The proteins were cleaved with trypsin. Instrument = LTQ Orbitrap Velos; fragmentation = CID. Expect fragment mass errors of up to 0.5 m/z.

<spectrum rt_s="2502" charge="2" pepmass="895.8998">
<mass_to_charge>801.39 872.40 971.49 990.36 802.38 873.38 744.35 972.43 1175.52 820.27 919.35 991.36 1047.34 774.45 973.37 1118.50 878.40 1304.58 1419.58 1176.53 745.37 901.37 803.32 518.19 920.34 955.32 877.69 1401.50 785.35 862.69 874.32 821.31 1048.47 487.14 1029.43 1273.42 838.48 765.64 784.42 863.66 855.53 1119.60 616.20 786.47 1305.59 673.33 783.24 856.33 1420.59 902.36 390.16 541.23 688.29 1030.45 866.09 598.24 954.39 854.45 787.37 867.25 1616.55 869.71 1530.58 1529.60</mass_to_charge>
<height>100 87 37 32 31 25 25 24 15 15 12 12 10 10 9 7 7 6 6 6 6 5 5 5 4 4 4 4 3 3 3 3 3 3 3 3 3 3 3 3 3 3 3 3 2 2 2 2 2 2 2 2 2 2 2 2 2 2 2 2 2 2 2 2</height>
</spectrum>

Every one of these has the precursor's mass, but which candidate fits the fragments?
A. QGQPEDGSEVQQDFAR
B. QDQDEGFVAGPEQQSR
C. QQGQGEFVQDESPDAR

Answer: B
b and y ions with a match: 3 for A, 22 for B and 2 for C.

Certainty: 0.98
Peak assignments: 390.16 -> y3, 518.19 -> y4, 744.35 -> y6, 801.39 -> y7, 872.40 -> y8, 971.49 -> y9, 1118.50 -> y10, 1175.52 -> y11, 1304.58 -> y12, 1419.58 -> y13, 774.45 -> y14²⁺, 487.14 -> b4, 616.20 -> b5, 673.33 -> b6, 820.27 -> b7, 919.35 -> b8, 990.36 -> b9, 1047.34 -> b10, 1273.42 -> b12, 1401.50 -> b13, 1616.55 -> b15, 783.24 -> y7-H2O, 784.42 -> y7-NH3, 854.45 -> y8-H2O, 954.39 -> y9-NH3, 598.24 -> b5-H2O, 901.37 -> b8-H2O, 1029.43 -> b10-H2O, 745.37 -> y6 13C, 802.38 -> y7 13C, 821.31 -> b7 13C, 873.38 -> y8 13C, 920.34 -> b8 13C, 972.43 -> y9 13C, 991.36 -> b9 13C, 1048.47 -> b10 13C, 1119.60 -> y10 13C, 1176.53 -> y11 13C, 1305.59 -> y12 13C, 1420.59 -> y13 13C